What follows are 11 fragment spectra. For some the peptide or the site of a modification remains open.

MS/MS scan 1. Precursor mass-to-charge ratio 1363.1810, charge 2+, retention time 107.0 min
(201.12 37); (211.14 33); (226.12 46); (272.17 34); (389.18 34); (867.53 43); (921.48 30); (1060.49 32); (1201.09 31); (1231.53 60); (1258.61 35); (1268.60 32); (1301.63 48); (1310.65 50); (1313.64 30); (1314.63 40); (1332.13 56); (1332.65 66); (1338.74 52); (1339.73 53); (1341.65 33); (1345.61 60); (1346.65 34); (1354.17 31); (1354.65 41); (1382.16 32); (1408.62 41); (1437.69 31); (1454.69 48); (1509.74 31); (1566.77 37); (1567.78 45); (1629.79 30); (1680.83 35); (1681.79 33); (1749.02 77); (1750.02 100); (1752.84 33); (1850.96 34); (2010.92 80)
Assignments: y8 at 921.48, y11 +EAF at 1268.60, y12 +E[Carbamidomethyl] at 1454.69, y13 +L at 1567.78, y14 +L at 1680.83, y20++ at 1201.09, precursor-H2O++ at 1354.17, precursor-NH3++ at 1354.65
Sequence: NLPQYVSNELLE[Carbamidomethyl]EAFSVFGQVER (0.20); NLPQYVSNELLEE[Carbamidomethyl]AFSVFGQVER (0.20)
These differ only in where the modification sits.
Precursor neutral mass: 2724.347 Da

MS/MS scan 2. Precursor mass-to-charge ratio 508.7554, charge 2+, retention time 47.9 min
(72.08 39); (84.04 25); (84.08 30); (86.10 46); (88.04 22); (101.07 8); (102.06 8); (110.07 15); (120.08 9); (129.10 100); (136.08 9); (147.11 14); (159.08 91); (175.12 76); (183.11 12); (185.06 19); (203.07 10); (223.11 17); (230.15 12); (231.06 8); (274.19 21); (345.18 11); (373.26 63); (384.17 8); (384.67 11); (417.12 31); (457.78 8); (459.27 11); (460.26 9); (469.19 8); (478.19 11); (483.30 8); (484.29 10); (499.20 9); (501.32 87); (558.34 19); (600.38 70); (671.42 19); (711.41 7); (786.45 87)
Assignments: y1 +R at 175.12, y2 +V at 274.19, y3 +V at 373.26, y4 +Q at 501.32, y5 +V at 600.38, y6 +E[Carbamidomethyl] at 786.45, b2 +DD at 231.06, b3 +E[Carbamidomethyl] at 417.12, y4-H2O at 483.30, y4-NH3 at 484.29, a1 at 88.04, a2 at 203.07, imm. V at 72.08, imm. Q-NH3 at 84.04, imm. Q at 101.07
Sequence: DDE[Carbamidomethyl]VQVVR (0.90)
PTMs: carbamidomethylation on E3
Precursor neutral mass: 1015.496 Da

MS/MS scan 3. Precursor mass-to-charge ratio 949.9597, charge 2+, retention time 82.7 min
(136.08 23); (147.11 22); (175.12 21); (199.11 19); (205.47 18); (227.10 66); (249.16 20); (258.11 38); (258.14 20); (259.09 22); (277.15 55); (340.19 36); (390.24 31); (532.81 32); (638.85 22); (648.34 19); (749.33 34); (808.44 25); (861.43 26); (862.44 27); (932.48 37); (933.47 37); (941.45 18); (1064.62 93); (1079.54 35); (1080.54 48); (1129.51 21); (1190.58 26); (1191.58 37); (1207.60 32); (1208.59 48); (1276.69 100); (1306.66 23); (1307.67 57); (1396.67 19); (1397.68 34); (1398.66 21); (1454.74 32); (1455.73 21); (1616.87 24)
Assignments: y1 +K at 147.11, y7 at 861.43, y8 +A at 932.48, y9 +F at 1079.54, y10 +Q at 1207.60, y11 +V at 1306.66, y2-H2O at 258.14, y10-NH3 at 1190.58, precursor-NH3++ at 941.45, y7 13C at 862.44, y10-NH3 13C at 1191.58
Sequence: STGEAFVQFASQE[Carbamidomethyl]IAEK (0.35)
Precursor neutral mass: 1897.905 Da

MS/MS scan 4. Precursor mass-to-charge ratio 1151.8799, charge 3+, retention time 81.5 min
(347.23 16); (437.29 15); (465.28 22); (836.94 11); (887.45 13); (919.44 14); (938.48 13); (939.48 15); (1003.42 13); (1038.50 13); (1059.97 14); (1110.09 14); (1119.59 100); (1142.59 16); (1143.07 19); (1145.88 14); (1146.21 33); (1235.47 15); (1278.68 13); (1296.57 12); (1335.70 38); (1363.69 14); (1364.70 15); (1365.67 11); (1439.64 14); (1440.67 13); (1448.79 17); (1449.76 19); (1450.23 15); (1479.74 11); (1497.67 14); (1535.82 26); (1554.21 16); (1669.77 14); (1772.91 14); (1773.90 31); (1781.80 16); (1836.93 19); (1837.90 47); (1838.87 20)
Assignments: y3 +ISK at 347.23, y14 at 1278.68, y15 +G at 1335.70, y16 +L at 1448.79, y17 +S at 1535.82, y18++ +H at 836.94, y19 +T at 1773.90, y19++ at 887.45, y23++ at 1110.09, b15 at 1781.80, b17++ +HS at 1003.42, b18++ +L at 1059.97, b25++ at 1296.57, b29++ at 1497.67, b30++ +L at 1554.21, precursor-H2O+++ at 1145.88, precursor-NH3+++ at 1146.21
Sequence: KEAESC[Carbamidomethyl]D[Methyl]C[Carbamidomethyl]LQGFQLTHSLGGGTGSGMGTLLISK (0.10); KEAE[Methyl]SC[Carbamidomethyl]DC[Carbamidomethyl]LQGFQLTHSLGGGTGSGMGTLLISK (0.05); KEAE[Methyl]SC[Carbamidomethyl]DC[Carbamidomethyl]LQGFQLTHSLGGGTGSGMGTLLLSK (0.05); KE[Methyl]AESC[Carbamidomethyl]DC[Carbamidomethyl]LQGFQLTHSLGGGTGSGMGTLLISK (0.05)
Precursor neutral mass: 3452.618 Da

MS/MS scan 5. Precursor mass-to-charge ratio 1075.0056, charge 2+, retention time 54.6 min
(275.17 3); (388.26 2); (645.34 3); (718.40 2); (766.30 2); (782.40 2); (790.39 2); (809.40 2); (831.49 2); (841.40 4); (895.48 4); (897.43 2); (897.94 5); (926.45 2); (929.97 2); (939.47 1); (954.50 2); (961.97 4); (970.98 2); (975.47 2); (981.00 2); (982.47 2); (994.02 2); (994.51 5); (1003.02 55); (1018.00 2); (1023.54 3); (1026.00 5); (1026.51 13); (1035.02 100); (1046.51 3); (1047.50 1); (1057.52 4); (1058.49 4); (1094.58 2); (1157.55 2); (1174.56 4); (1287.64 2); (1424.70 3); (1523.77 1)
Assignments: y14++ at 841.40, y15++ +L at 897.94, b9 at 982.47
Sequence: DPAALFETHGAEEIRGLER plus a calcium ion in place of two protons (+37.947 Da), site not determined (0.40)
Precursor neutral mass: 2147.997 Da

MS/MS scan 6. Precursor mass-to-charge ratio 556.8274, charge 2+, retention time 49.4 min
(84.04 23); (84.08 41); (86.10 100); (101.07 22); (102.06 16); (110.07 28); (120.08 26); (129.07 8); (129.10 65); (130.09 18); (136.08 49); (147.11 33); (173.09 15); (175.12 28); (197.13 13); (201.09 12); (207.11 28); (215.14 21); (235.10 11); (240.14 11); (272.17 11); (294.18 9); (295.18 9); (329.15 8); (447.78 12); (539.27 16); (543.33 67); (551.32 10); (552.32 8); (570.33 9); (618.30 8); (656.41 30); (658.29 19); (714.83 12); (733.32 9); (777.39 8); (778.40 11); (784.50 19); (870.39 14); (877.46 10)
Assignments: y1 +R at 175.12, y5 at 543.33, y5++ at 272.17, y6 +L at 656.41, y7 +K at 784.50, b2 +AE at 201.09, b3 +Q at 329.15, b5 +KL at 570.33, y8-H2O++ at 447.78, b5-H2O at 552.32, a2 at 173.09, imm. E-H2O at 84.04, imm. K-NH3 at 84.08, imm. L/I at 86.10, imm. Q at 101.07, imm. E at 102.06
Sequence: AEQKLPLGTR (0.99)
PTMs: none
Precursor neutral mass: 1111.640 Da

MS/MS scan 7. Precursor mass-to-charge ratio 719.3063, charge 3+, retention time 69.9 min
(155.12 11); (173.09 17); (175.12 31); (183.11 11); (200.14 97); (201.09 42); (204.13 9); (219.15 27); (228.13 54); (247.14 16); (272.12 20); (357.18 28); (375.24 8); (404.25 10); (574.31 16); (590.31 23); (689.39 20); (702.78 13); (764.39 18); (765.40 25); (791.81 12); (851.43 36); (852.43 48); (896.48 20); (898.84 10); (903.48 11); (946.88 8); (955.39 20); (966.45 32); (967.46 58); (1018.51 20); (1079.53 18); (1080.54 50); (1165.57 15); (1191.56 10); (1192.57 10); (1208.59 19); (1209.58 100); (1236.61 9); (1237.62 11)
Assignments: y1 +R at 175.12, y4 +YVH at 574.31, y14++ at 898.84, y15++ +I at 955.39, b2 +FV at 247.14, y15-NH3++ at 946.88, a2 at 219.15
Sequence: FVINYDYPNSSEDYVHR + a calcium ion in place of two protons (+37.947 Da) (site open) (0.40)
Precursor neutral mass: 2154.897 Da

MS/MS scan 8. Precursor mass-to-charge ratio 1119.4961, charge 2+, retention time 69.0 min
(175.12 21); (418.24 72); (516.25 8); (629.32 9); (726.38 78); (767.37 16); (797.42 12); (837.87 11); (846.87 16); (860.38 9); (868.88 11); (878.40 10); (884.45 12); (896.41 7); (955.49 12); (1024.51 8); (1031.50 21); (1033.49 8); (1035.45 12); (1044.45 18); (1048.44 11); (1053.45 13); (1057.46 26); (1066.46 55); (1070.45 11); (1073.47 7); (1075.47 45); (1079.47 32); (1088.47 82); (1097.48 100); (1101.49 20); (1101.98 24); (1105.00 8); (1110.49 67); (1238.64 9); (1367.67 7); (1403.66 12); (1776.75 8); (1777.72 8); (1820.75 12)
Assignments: y1 +R at 175.12, y4 +GSV at 418.24, y7 +SFD at 767.37, y8 +E at 896.41, y9 +K at 1024.51, y11 +TL at 1238.64, y12 +E at 1367.67, b16 at 1820.75, y5-NH3 at 516.25, y8-H2O at 878.40, precursor-H2O++ at 1110.49
Sequence: GLSEDTTEETLKESFDGSVR plus a potassium ion in place of a proton (+37.956 Da), site not determined (0.40)
Precursor neutral mass: 2236.978 Da

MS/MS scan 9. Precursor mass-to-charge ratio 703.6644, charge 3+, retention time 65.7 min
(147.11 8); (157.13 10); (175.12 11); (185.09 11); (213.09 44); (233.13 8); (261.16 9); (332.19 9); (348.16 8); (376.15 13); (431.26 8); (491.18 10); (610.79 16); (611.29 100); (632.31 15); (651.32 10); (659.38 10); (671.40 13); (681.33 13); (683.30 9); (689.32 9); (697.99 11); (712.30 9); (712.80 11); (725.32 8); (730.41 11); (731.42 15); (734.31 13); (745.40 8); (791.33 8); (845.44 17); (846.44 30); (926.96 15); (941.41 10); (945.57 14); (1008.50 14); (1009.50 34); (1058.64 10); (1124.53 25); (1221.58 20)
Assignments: y1 +R at 175.12, y6 at 632.31, y7 +I at 745.40, y13++ at 734.31, y16++ +WLD at 941.41, y13-H2O++ at 725.32, precursor-NH3+++ at 697.99
Sequence: KVWLDPNETNEIANANSR and a potassium ion in place of a proton (+37.956 Da), position not fixed by the fragments (0.40)
Precursor neutral mass: 2107.971 Da

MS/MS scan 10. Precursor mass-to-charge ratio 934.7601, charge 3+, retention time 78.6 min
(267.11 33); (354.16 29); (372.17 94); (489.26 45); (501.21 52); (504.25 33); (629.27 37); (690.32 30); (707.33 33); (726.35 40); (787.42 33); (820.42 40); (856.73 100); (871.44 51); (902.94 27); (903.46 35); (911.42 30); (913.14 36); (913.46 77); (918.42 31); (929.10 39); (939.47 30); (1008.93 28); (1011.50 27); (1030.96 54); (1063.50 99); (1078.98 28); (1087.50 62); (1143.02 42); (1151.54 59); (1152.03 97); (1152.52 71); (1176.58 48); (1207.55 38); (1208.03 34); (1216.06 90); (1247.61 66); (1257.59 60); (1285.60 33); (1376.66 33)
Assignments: y7 at 787.42, y18++ at 1030.96, y19++ +L at 1087.50, y20++ +Q at 1151.54, y21++ +E at 1216.06, y22+++ +H at 856.73, b3 +AYH at 372.17, b4 +E at 501.21, b5 +Q at 629.27, y19-NH3++ at 1078.98, y20-NH3++ at 1143.02, y21-NH3++ at 1207.55, b3-H2O at 354.16, precursor-NH3+++ at 929.10, y20++ 13C at 1152.03
Sequence: AYHEQLTVAEITNAC[Carbamidomethyl]FEPANQMVK and a potassium ion in place of a proton (+37.956 Da), position not fixed by the fragments (0.40)
Precursor neutral mass: 2801.258 Da

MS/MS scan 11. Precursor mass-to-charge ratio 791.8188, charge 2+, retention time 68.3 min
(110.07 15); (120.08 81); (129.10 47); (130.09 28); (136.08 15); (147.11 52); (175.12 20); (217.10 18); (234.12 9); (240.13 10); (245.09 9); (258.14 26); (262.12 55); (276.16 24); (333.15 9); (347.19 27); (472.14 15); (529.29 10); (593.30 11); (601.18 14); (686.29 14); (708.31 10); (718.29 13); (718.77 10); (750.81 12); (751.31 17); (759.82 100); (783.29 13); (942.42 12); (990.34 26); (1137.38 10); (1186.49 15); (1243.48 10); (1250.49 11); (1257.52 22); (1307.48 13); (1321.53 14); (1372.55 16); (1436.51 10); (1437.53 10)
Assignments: y1 +K at 147.11, y2 +E at 276.16, y3 +A at 347.19, y5 +M[Oxidation]V at 593.30, y10 at 1250.49, y11 +A at 1321.53, y12++ +N at 718.29, b2 +FN at 262.12, b3 +A at 333.15, b8 at 990.34, b9 +M[Oxidation] at 1137.38, b11 +VA at 1307.48, b12 +E at 1436.51, y1-H2O at 129.10, y1-NH3 at 130.09, y2-H2O at 258.14, y10-CH4SO at 1186.49, y11-CH4SO at 1257.52, y12-CH4SO++ at 686.29, b2-NH3 at 245.09, a2 at 234.12, precursor-CH4SO++ at 759.82, imm. F at 120.08
Sequence: FNADEFEDM[Oxidation]VAEK plus a sodium ion in place of a proton (+21.982 Da), site not determined (0.90)
Precursor neutral mass: 1581.623 Da

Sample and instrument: The sample was obtained from Homo sapiens. Proteins were cut into peptides with trypsin. Mass spectrometer Q Exactive HF, fragmentation HCD.